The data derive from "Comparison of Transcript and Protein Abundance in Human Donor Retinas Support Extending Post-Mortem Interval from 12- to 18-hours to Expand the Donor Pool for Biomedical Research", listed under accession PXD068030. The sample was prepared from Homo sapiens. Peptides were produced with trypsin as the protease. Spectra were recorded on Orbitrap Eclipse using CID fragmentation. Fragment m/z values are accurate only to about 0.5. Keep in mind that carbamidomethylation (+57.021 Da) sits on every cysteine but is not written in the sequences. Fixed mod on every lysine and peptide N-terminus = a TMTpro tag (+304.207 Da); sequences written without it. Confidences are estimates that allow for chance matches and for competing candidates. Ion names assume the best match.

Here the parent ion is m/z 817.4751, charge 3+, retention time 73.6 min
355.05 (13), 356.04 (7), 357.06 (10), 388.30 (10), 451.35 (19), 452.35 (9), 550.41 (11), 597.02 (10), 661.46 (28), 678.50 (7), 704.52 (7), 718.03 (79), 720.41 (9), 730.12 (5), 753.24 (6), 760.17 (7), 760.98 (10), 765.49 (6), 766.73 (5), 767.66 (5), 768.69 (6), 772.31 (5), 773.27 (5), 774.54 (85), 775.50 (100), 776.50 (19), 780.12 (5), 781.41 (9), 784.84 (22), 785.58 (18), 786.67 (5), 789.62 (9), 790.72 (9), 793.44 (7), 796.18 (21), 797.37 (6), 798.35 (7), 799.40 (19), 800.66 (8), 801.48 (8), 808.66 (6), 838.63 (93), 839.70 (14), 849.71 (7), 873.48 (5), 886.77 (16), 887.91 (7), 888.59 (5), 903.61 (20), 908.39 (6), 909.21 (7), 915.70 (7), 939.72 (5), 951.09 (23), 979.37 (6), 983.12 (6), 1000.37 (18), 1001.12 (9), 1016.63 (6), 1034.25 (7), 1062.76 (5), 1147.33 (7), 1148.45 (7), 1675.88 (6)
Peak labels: 451.35 -> y1 +K | 550.41 -> y2 +V | 678.50 -> y4 +GA | 775.50 -> y5 +P | 388.30 -> y5++ | 903.61 -> y6 +Q | 1016.63 -> y7 +I | 979.37 -> b5 | 597.02 -> b7++ +NV | 718.03 -> b9++ +EL | 774.54 -> b10++ +I | 1675.88 -> b11 +Q | 838.63 -> b11++ | 915.70 -> b13++ +PG | 951.09 -> b14++ +A | 1000.37 -> b15++ +V | 765.49 -> b10-H2O++ | 661.46 -> b8++ or y4-NH3 | 886.77 -> b12++ or y6-NH3 | 776.50 -> y5 isotope
Best candidate: VHQYFNVELIQPGAVK
Probability correct: 0.99
Modifications: only the fixed ones | Precursor mass error: +2.3 ppm | Cleavages seen: 9 of 15 | Taxon: Homo sapiens | Neutral mass: 2449.403 Da | Order not shown by the fragments: V1-F5, N6-V7, E8-L9